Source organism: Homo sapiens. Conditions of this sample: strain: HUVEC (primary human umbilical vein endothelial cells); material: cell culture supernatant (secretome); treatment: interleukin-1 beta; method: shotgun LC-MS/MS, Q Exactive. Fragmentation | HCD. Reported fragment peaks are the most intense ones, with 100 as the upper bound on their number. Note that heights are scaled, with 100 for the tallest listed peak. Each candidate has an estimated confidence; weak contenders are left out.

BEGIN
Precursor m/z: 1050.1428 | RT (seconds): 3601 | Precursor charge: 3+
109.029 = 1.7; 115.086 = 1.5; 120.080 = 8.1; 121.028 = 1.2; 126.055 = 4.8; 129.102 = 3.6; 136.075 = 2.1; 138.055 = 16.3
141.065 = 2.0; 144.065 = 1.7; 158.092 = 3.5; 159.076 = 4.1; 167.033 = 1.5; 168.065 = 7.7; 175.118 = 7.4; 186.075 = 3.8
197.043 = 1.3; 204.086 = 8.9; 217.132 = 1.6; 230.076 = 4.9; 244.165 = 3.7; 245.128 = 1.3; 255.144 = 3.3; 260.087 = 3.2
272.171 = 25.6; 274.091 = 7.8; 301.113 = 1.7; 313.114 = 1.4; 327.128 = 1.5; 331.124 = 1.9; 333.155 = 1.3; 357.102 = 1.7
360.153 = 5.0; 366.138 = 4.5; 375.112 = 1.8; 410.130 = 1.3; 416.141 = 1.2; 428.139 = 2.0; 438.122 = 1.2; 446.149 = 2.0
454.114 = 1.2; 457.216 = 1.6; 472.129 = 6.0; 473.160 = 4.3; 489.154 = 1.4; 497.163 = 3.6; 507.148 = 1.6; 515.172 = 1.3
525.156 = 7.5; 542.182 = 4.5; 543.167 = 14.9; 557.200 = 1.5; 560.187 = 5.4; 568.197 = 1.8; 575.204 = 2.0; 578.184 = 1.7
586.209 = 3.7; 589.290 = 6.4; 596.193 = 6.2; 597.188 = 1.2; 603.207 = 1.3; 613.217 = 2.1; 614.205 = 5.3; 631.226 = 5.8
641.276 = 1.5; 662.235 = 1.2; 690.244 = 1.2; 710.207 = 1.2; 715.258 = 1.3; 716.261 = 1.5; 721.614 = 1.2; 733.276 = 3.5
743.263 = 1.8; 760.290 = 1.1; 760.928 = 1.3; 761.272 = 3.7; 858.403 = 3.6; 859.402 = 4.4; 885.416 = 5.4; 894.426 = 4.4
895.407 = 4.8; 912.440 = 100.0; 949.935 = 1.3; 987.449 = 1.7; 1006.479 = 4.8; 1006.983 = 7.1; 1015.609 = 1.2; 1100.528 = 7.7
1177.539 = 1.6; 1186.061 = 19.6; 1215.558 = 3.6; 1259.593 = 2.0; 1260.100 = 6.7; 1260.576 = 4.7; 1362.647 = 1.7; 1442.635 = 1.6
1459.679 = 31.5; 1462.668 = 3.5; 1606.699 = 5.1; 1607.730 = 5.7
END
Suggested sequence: ASGDDNAFPFDIEGSSAVGRQDPPETSEPR
Conf.: probable, 90%
Mods: none
Chemical formula: C132H198N38O52
Precursor mass error: +1.5 ppm
Bonds covered: 13 of 29
Protein: Laminin subunit alpha-4 (LAMA4, Q16363)
Location: 25-54
Neutral mass: 3147.407 Da
Order not shown by the fragments: A1-S2, G3-D4, P9-D11, G14-D22, P23-E25, T26-E28
Fragment assignments:
912.440 → y8
272.171 → y2
1186.061 → y22++
543.167 → b6-NH3
120.080 → Imm-F
175.118 → y1
1006.983 → y19++ isotope
589.290 → y5
631.226 → b7
560.187 → b6
885.416 → y17++
614.205 → b7-NH3
360.153 → internal PFD
230.076 → internal DN
1006.479 → y19++
895.407 → y8-NH3
542.182 → b6-H2O
894.426 → y8-H2O
159.076 → b2
761.272 → b8-NH3
158.092 → y1-NH3
255.144 → y2-NH3
260.087 → internal SGD
613.217 → b7-H2O
428.139 → b5-H2O
141.065 → b2-H2O
446.149 → b5
1259.593 → y23++
331.124 → b4
375.112 → internal SGDD
301.113 → internal DNA
457.216 → internal GRQD
1177.539 → y22-NH3++
217.132 → internal FP-CO
641.276 → internal PPETSE
313.114 → b4-H2O
949.935 → y18++
245.128 → internal FP
333.155 → internal NAF
416.141 → internal DDNA
760.290 → b8-H2O